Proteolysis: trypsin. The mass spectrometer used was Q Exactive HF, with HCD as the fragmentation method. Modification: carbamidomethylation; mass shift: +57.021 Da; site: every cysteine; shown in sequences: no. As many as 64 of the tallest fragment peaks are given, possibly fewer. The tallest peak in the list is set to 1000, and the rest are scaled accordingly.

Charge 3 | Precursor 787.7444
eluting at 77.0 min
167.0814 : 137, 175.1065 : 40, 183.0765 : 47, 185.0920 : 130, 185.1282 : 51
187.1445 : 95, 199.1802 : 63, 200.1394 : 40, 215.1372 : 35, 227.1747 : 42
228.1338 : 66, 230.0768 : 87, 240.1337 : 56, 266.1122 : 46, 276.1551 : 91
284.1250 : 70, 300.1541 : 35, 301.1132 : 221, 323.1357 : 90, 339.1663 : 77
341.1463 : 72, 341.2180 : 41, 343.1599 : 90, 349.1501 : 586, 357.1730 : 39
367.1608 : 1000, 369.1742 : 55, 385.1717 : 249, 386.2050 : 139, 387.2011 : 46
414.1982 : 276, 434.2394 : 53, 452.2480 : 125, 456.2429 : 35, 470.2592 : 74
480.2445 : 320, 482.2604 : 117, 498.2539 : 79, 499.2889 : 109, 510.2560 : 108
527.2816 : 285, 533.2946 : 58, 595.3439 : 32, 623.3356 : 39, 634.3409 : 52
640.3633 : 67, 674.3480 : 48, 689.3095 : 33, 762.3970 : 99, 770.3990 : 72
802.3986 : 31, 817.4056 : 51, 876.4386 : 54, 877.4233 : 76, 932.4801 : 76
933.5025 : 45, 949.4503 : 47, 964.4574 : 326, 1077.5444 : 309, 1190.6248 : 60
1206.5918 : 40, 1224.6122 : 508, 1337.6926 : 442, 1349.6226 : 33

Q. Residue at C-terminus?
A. E, glutamate.

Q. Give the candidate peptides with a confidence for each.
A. [-17.0265]-QATTIIADNIIFLSDQTKEKE, 99%

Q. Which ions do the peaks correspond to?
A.
  276.16 y_2 +KE
  533.29 y_4 +KE
  634.34 y_5 +T
  762.40 y_6 +Q
  877.42 y_7 +D
  964.46 y_8 +S
  1077.54 y_9 +L
  1224.61 y_10 +F
  1337.69 y_11 +I
  932.48 y_16²⁺
  183.08 b_2 +[-17.0265]-QA
  284.13 b_3 +T
  385.17 b_4 +T
  498.25 b_5 +I
  1206.59 y_10-H2O
  266.11 b_3-H2O
  367.16 b_4-H2O
  480.24 b_5-H2O
  470.26 a_5
  185.13 internal-IA
  187.14 internal-TI-CO
  199.18 internal-II-CO
  200.14 internal-NI-CO
  215.14 internal-TI
  227.17 internal-II
  228.13 internal-NI
  230.08 internal-DN
  300.15 internal-IAD
  301.11 internal-ADN
  341.22 internal-NII
  343.16 internal-DNI
  414.20 internal-IADN
  456.24 internal-DNII

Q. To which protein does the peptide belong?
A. Single-stranded DNA-binding protein, mitochondrial (SSBP1, Q04837), residues 128 to 148.

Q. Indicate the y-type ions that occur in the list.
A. y2, y4, y5, y6, y7, y8, y9, y10, y11 and y16.

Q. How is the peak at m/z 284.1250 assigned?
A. The peak at m/z 284.1250 belongs to b_3, i.e. the first 3 residues (QAT), charge 1+.